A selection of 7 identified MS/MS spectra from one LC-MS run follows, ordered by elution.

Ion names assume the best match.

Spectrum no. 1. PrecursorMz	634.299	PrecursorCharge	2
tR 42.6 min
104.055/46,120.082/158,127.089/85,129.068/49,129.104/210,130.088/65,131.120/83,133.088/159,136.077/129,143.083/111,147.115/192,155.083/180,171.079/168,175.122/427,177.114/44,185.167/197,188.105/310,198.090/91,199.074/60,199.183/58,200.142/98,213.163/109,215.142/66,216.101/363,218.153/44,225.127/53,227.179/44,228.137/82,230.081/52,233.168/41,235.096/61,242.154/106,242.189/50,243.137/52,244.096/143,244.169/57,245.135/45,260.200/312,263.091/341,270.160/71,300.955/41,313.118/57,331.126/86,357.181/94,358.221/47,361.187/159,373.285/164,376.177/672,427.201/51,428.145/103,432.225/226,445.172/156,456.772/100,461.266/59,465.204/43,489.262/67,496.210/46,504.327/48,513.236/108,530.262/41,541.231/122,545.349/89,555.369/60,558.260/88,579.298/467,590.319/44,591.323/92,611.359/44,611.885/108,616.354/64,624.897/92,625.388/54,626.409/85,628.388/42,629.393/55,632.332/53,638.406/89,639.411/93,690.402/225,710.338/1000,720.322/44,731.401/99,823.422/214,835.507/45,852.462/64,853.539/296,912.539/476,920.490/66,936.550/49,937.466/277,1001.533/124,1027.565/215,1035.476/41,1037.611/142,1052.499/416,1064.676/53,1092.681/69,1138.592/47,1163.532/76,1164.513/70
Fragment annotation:
710.338 y6+
579.298 y5+
175.122 y1+
1052.499 y9+
216.101 b2+
188.105 a2+
937.466 y8+
432.225 y4+
823.422 y7+
361.187 y3+
120.082 F immonium
445.172 b4+
541.231 b5-NH3+
428.145 b4-NH3+
198.090 b2-H2O+
558.260 b5+
331.126 b3+
199.074 b2-NH3+
313.118 b3-H2O+
104.055 M immonium
1035.476 y9-NH3+
530.262 a5+
Suggested sequence: NTDNIMFAGER
Certainty: near certain
Apparently also in the isolation window: IQDPGNVGTLVR, charge 2, m/z 634.87; its peaks: b2+ 242.154, b3+ 357.181, y5+ 545.349, y9+ 912.539, y10+ 1027.565

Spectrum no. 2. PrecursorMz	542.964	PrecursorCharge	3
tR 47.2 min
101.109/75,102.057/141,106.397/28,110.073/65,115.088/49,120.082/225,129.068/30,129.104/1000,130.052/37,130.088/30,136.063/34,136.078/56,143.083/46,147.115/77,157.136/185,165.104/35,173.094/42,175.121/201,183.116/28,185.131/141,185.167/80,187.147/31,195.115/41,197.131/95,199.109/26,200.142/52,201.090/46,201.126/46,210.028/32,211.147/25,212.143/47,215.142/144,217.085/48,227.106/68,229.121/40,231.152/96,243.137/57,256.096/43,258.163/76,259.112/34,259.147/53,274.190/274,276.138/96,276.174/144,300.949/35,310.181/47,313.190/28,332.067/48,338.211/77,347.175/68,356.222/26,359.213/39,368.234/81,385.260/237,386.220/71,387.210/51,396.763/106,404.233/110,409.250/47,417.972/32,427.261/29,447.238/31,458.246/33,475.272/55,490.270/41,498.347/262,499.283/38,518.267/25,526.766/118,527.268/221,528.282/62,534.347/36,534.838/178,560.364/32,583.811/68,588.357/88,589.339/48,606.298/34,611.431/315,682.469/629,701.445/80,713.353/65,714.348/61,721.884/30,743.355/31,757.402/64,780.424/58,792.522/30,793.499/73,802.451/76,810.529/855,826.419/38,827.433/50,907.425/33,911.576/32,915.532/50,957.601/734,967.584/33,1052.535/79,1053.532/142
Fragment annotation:
274.190 y2+
120.082 F immonium
175.121 y1+
157.136 a2+
102.057 E immonium
185.131 b2+
802.451 y7+
110.073 H immonium
757.402 y13++
915.532 y8+
589.339 y5+
490.270 y4+
195.115 y3++
721.884 y12++
Suggested sequence: LAEFNHLNVVTDVR
Certainty: very likely
Apparently also in the isolation window: KFQAILPLR, charge 2, m/z 543.35; its peaks: b2+ 276.174, y3+ 385.260, b3+ 404.233, b4+ 475.272, y4+ 498.347, b5+ 588.357, y5+ 611.431, y6+ 682.469, b6+ 701.445, y7+ 810.529, y8+ 957.601

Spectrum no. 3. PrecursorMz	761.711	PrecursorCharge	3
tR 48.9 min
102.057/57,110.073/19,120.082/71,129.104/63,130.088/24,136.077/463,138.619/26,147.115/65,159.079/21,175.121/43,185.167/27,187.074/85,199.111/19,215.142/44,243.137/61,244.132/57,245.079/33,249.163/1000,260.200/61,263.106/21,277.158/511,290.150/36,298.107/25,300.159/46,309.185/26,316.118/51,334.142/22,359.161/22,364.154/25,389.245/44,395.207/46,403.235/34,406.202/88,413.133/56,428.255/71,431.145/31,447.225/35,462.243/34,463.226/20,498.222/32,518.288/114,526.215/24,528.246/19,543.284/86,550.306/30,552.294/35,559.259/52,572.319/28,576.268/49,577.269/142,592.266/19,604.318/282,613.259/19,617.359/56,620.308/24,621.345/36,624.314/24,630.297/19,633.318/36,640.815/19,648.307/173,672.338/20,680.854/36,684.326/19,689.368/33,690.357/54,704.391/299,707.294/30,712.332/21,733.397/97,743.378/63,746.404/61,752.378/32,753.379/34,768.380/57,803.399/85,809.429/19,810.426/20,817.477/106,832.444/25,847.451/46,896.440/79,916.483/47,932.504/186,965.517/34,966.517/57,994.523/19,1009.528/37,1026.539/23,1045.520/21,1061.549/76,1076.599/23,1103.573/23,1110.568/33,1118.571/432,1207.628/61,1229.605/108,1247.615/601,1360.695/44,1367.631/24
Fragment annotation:
136.077 Y immonium
803.399 y7+
120.082 F immonium
147.115 y1+
129.104 y1-H2O+
746.404 b6+
102.057 E immonium
576.268 y5+
916.483 y8+
847.451 b7+
633.318 b5+
447.225 y4+
1367.631 b11+
130.088 y1-NH3+
1045.520 y9+
994.523 b8+
684.326 b11++
Suggested sequence: YRQNALTFDEELNLEDNAK
Certainty: very likely
Organism: Leuconostoc gelidum
Apparently also in the isolation window: YLEGEDISVEELK, charge 2, m/z 762.39; its peaks: y2+ 260.200, b2+ 277.158, y3+ 389.245, b3+ 406.202, b4+ 463.226, y4+ 518.288, b5+ 592.266, y5+ 617.359, y6+ 704.391, b6+ 707.294, y7+ 817.477, y8+ 932.504, y9+ 1061.549, y10+ 1118.571, y11+ 1247.615, y12+ 1360.695

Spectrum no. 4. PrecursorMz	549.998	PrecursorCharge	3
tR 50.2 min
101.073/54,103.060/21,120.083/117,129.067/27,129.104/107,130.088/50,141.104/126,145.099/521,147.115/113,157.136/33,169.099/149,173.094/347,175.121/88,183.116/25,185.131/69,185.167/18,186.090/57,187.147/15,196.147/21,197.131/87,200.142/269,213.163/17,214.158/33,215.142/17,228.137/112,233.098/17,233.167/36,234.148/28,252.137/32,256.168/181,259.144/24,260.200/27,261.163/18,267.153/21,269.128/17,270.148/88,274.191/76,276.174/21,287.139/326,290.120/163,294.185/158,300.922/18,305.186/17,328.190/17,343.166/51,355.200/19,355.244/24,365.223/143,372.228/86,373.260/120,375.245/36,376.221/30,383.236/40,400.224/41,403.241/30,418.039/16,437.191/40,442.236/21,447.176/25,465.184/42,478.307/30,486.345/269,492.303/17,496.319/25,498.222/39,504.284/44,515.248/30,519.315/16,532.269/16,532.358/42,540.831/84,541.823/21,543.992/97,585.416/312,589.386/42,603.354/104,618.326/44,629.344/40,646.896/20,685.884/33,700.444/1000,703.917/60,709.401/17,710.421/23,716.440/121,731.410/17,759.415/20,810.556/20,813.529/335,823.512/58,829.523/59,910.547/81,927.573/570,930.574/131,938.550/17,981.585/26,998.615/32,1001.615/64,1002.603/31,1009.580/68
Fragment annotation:
147.115 y1+
129.104 y1-H2O+
543.992 precursor-H2O+++
703.917 y13++
101.073 a1+
130.088 y1-NH3+
532.358 y10++
589.386 y11++
629.344 b12-H2O++
685.884 b13-H2O++
214.158 a2+
260.200 y2+
810.556 y8+
646.896 y12++
187.147 y3++
Suggested sequence: QINDNPRPGLVALLK
Certainty: very likely
Apparently also in the isolation window: TANIDVLVVR, charge 2, m/z 550.33; its peaks: b2+ 173.094, y1+ 175.121, y2+ 274.191, b3+ 287.139, y3+ 373.260, b4+ 400.224, y4+ 486.345, b5+ 515.248, y5+ 585.416, y6+ 700.444, y7+ 813.529, y8+ 927.573, y9+ 998.615

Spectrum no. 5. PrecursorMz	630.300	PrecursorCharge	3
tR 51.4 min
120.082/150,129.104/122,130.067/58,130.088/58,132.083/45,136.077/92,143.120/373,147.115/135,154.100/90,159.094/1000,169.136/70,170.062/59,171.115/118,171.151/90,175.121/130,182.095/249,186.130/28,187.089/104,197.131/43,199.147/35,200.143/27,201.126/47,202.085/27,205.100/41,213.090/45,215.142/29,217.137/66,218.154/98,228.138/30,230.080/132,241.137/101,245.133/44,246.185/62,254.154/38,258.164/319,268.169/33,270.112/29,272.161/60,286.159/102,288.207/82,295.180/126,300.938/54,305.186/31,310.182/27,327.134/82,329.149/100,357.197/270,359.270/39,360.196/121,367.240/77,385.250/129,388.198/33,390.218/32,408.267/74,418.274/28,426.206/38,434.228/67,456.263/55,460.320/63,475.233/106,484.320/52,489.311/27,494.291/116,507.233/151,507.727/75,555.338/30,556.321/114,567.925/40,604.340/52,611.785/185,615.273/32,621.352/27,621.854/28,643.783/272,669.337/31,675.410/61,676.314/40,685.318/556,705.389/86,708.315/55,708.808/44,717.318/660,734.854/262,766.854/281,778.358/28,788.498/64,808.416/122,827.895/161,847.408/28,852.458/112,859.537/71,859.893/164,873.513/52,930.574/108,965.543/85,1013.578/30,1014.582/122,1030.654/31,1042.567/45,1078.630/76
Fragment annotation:
159.094 W immonium
717.318 y12++
685.318 y12-CH4SO++
143.120 a2+
766.854 y13++
643.783 y11++
357.197 b3+
734.854 y13-CH4SO++
611.785 y11-CH4SO++
859.893 y14++
827.895 y14-CH4SO++
507.233 y8++
120.082 F immonium
175.121 y1+
171.115 b2+
494.291 y3+
475.233 y8-CH4SO++
136.077 Y immonium
456.263 b4+
708.315 y12-H2O++
708.808 y12-NH3++
615.273 y10++
778.358 y6-NH3+
Suggested sequence: GIWVFGTDM[+15.9949]AGEDYRR
Certainty: near certain

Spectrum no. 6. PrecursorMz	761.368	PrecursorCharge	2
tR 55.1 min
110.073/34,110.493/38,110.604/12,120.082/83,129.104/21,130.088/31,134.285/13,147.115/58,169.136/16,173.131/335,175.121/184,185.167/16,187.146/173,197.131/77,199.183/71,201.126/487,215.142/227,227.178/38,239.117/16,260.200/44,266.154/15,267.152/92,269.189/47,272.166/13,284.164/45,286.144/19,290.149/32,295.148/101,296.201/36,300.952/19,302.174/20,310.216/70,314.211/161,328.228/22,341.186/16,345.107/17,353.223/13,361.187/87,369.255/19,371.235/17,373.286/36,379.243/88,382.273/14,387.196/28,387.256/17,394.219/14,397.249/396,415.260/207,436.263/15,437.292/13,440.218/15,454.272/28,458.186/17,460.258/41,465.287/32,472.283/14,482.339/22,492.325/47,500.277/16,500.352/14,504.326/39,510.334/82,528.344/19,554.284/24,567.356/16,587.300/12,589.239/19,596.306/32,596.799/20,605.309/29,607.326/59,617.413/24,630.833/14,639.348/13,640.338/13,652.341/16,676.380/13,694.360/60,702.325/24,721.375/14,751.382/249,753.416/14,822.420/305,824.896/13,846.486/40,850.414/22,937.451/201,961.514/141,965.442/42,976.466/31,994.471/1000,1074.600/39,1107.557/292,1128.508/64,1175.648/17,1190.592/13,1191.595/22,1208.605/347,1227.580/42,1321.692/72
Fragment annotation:
175.121 y1+
295.148 b2+
267.152 a2+
361.187 y6++
120.082 F immonium
1128.508 y9+
607.326 y5+
965.442 y8+
1227.580 y10+
850.414 y7+
721.375 y6+
394.219 b3+
Suggested sequence: FFVYDENIDGFR
Certainty: very likely

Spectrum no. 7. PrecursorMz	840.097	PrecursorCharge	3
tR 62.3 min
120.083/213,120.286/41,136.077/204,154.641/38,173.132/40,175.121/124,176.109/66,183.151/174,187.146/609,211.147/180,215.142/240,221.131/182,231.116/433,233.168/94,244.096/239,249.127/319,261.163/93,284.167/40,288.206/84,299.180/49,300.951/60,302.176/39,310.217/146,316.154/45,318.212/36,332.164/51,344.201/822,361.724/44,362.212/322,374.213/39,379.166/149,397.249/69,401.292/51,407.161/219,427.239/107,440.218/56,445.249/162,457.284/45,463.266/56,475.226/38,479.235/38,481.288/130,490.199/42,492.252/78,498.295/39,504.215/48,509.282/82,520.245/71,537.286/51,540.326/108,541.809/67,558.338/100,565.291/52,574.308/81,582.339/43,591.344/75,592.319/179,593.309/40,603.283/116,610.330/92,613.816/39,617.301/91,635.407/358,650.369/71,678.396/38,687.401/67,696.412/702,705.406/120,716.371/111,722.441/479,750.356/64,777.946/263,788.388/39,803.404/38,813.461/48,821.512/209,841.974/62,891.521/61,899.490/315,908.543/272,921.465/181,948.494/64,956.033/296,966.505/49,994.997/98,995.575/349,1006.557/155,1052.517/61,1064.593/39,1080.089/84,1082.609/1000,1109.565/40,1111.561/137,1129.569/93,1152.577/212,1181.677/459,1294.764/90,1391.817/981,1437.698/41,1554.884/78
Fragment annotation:
187.146 a2+
215.142 b2+
120.083 F immonium
1152.577 y21++
921.465 y17++
175.121 y1+
994.997 y18++
650.369 y5+
397.249 b4-H2O+
891.521 y8+
1052.517 y19++
537.286 y4+
1437.698 y13+
284.167 b3-H2O+
302.176 b3+
Suggested sequence: TISLDFPGIHGNDEMGAIISQFR
Certainty: very likely
Apparently also in the isolation window: FTLFTINGAYPIVSSSVSPHLLR, charge 3, m/z 840.47; its peaks: b2+ 249.127, y2+ 288.206, b3+ 362.212, y3+ 401.292, b4+ 509.282, b5+ 610.330, y5+ 635.407, y6+ 722.441, y7+ 821.512, y8+ 908.543, y9+ 995.575, y10+ 1082.609, y11+ 1181.677, y12+ 1294.764, y13+ 1391.817, y14+ 1554.884

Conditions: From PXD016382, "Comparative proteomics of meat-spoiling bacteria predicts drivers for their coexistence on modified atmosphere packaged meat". Sample details: material: bacterial cells; medium: meat simulation medium; time: exponential growth phase. The digestion used trypsin. Acquisition: HCD on Q Exactive HF-X.